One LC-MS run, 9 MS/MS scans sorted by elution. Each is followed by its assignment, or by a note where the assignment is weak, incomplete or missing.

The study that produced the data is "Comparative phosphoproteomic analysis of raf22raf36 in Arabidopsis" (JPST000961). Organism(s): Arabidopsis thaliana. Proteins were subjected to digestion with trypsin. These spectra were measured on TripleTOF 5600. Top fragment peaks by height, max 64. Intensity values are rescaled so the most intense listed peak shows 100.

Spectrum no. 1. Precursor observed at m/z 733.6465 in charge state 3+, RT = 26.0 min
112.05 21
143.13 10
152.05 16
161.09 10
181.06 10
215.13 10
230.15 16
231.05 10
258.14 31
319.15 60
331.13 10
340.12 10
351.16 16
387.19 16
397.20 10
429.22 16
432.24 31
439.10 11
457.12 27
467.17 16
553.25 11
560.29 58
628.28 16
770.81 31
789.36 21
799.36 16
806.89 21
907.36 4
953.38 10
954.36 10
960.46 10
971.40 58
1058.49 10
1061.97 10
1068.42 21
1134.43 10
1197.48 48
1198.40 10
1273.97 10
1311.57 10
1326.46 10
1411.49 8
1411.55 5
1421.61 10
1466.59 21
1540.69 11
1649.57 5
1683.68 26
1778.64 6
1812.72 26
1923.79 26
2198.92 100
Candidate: SGIESNATLEC(gsh)GGDQIGDK
Reliability: uncertain, 40%
Peak identities: a3 at 230.15, b3 at 258.14, y3 at 319.15, b4 at 387.19, y4 at 432.24, y5 at 560.29, y12^2 at 770.81, y8 at 789.36, y16^2 at 971.40, y10 at 1326.46, y15 at 1812.72, y16-H2O at 1923.79

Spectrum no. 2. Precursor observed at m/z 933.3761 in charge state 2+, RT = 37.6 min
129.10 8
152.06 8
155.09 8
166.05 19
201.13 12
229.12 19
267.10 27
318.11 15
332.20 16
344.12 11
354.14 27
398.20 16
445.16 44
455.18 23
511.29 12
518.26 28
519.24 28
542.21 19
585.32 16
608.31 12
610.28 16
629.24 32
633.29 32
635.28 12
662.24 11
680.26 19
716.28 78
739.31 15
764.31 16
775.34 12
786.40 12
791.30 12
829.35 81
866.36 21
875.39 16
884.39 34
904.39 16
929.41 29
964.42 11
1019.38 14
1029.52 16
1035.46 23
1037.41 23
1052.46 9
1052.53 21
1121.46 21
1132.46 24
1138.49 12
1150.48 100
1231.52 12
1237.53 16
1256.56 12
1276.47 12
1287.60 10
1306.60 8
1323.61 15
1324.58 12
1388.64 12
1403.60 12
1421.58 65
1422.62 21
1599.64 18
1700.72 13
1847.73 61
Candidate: DNNTPS(ph)QSIISSSTSTM(ox)
Reliability: favoured, 70%
Runners-up: DNNTPSQS(ph)IISSSTSTM(ox) [outside chance, 30%]
The site of the modification is ambiguous.
Peak identities (first sequence): y1 at 166.05, int. SI at 201.13, y2 at 267.10, b3 at 344.12, b4 at 445.16, y4 at 455.18, b5 at 542.21, y6 at 629.24, y7 at 716.28, b7-H3PO4 at 739.31, y8 at 829.35, precursor-H3PO4^2 at 884.39, b9-H2O at 1019.38, b9 at 1037.41, b10-H2O at 1132.46, b10 at 1150.48, b11 at 1237.53, y13-H3PO4 at 1323.61, y13-H2O at 1403.60, y13 at 1421.58, b15 at 1599.64, b16 at 1700.72

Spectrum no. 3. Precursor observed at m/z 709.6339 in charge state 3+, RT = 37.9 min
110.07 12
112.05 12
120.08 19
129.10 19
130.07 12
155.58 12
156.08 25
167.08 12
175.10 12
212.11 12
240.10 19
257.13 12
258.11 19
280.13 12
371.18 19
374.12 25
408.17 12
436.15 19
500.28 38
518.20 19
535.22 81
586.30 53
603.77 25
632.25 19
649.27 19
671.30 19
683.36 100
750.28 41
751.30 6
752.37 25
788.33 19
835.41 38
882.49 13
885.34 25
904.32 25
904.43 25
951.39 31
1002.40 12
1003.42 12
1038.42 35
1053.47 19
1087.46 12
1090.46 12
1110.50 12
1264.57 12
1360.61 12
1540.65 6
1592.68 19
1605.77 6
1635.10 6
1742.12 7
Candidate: SSM(ox)NVNTGGGPASTS(ph)PPYGIH
Reliability: probable, 95%
Mods: oxidation on M3 and phosphorylation on S15
Peak identities: H immonium at 110.07, y1 at 156.08, b4 at 436.15, b5-NH3 at 518.20, b5 at 535.22, y5 at 586.30, y11^2 at 603.77, b6 at 649.27, y6 at 683.36, y7-H3PO4 at 752.37, y16-NH3^2 at 788.33, y8 at 951.39, y9 at 1038.42, b17-H3PO4 at 1540.65, y16 at 1592.68

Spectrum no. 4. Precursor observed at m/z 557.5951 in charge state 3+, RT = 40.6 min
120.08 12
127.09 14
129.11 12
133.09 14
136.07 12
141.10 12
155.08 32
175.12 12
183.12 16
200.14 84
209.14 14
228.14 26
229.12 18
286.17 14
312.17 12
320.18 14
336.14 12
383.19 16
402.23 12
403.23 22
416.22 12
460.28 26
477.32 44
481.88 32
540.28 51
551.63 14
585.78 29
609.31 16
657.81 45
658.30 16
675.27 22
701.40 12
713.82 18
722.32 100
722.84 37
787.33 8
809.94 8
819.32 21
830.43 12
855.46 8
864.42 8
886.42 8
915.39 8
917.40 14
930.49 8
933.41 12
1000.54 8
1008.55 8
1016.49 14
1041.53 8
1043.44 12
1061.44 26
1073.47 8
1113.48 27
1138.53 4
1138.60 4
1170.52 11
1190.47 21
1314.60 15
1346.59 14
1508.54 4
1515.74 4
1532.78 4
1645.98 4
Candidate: NLPGVELC(gsh)HVER
Reliability: favoured, 80%
Peak identities: y1 at 175.12, a2 at 200.14, b2 at 228.14, y3 at 403.23, y10^3 at 481.88, y4 at 540.28, y10-NH3^2 at 713.82, y10^2 at 722.32, y6-H2O at 1043.44, y6 at 1061.44, b8-H2O at 1113.48, y9 at 1346.59

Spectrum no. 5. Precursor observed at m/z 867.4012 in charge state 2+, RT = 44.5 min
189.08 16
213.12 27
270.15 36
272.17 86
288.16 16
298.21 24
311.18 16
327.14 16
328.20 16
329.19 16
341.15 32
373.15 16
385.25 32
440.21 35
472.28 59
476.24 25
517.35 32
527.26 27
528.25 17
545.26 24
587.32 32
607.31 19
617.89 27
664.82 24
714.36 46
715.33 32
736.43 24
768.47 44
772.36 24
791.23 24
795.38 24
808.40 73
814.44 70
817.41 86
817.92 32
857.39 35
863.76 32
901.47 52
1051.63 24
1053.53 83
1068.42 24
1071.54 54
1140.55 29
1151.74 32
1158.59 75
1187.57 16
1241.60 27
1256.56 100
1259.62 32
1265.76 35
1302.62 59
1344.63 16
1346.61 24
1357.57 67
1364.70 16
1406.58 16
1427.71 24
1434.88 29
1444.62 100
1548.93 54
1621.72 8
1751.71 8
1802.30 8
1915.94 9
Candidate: TSVSTSTS(ph)SGGLDSLPR via the M+2 peak
Reliability: favoured, 75%
Runners-up: TSVSTST(ph)SSGGLDSLPR via the M+2 peak [outside chance, 20%]
The site of the modification is ambiguous.
Peak identities (first sequence): b3-H2O at 270.15, y2 at 272.17, b3 at 288.16, y3 at 385.25, y4 at 472.28, b5 at 476.24, b6-H2O at 545.26, y5 at 587.32, y15^2 at 772.36, y8 at 814.44, precursor-H3PO4^2 at 817.41, precursor-H2O^2 at 857.39, y9 at 901.47, y11-H3PO4 at 1071.54, y12-H3PO4 at 1158.59, y12 at 1256.56, y13-H3PO4 at 1259.62, y14 at 1444.62

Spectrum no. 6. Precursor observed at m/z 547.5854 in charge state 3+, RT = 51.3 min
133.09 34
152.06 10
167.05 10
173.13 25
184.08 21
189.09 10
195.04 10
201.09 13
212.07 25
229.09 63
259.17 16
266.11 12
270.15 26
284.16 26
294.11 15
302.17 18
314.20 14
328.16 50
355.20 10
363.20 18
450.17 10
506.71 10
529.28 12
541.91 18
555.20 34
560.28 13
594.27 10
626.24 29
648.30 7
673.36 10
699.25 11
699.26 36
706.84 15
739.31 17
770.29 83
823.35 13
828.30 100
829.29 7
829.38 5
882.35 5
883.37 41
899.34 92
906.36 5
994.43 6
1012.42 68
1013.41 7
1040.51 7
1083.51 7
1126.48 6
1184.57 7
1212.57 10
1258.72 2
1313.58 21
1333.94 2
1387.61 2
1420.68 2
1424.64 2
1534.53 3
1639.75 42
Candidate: NNVTSIIAGC(gsh)TSR
Reliability: probable, 85%
Mods: glutathionylation on C10
Peak identities: a2 at 201.09, b2-NH3 at 212.07, b2 at 229.09, int. TSI-H2O at 284.16, int. TSI at 302.17, b3 at 328.16, y3 at 363.20, y6^2 at 450.17, y7^2 at 506.71, precursor-NH3^3 at 541.91, y11^2 at 706.84, y5 at 828.30, y6 at 899.34, y7-H2O at 994.43, y7 at 1012.42, y10 at 1313.58

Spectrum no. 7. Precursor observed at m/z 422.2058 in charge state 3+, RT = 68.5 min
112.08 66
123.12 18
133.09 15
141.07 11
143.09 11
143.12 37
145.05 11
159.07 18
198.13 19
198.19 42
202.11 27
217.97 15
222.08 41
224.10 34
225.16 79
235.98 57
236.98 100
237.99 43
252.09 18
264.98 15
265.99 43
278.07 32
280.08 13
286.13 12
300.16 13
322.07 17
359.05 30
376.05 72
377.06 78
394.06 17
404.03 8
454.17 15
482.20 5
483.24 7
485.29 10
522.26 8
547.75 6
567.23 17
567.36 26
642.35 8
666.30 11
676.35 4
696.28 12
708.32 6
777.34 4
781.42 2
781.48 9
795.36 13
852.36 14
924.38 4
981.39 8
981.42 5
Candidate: GLIGEVIC(gsh)R
Reliability: uncertain, 40%
Peak identities: a2 at 143.12, y6-H2O^2 at 482.20, y7^2 at 547.75, y3 at 696.28, y4 at 795.36, y5 at 924.38, y6 at 981.42

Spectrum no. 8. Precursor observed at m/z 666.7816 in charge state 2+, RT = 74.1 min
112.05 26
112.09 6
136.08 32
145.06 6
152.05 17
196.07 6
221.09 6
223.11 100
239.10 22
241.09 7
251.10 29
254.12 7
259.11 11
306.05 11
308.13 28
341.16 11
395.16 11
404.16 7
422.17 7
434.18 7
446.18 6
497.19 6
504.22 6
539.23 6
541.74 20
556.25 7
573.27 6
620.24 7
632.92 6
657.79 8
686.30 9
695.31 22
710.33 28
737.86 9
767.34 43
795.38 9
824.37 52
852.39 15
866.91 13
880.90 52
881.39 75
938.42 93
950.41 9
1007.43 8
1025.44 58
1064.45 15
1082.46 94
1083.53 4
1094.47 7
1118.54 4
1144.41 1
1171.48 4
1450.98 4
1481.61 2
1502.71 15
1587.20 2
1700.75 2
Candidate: unassigned

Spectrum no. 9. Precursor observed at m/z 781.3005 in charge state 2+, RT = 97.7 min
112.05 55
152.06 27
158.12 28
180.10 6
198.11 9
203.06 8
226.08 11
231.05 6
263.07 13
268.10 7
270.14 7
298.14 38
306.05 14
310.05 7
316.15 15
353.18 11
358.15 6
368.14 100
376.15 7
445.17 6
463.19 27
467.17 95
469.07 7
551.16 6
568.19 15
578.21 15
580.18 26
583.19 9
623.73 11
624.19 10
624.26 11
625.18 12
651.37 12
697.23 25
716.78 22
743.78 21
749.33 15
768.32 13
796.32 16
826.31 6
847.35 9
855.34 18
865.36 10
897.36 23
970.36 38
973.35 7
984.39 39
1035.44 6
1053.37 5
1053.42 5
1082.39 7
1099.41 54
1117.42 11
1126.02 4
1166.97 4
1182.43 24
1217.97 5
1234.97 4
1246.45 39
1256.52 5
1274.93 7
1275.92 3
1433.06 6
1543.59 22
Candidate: DSIM(ox)DSTVNC(gsh)R
Reliability: probable, 85%
Mods: oxidation on M4 and glutathionylation on C10
Peak identities: b2 at 203.06, b3-H2O at 298.14, b3 at 316.15, b4-H2O at 445.17, b4 at 463.19, b5 at 578.21, y2 at 583.19, y8^2 at 623.73, y3 at 697.23, y4 at 796.32, b8-H2O at 847.35, b8 at 865.36, y5 at 897.36, y6 at 984.39, y7-NH3 at 1082.39, y7 at 1099.41, y8 at 1246.45